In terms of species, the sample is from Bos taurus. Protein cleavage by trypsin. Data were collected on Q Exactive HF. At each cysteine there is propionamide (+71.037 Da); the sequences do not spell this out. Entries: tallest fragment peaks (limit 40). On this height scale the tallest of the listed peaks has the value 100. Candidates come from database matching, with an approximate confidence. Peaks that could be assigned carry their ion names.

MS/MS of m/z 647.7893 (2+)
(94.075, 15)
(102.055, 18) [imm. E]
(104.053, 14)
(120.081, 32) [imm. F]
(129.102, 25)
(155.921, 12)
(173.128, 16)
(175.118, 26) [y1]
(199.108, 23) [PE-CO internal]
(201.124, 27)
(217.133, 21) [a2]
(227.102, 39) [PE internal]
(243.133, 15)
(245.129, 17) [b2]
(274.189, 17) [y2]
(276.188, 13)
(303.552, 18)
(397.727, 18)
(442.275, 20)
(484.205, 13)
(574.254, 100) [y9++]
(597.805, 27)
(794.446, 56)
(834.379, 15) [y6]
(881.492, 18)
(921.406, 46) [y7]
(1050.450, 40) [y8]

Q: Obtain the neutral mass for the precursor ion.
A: Evaluating 2 × (m/z − 1.00728) gives 1293.564 Da.

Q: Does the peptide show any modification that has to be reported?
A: No, nothing to report.

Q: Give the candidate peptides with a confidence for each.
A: FPESCQEEVR (0.99)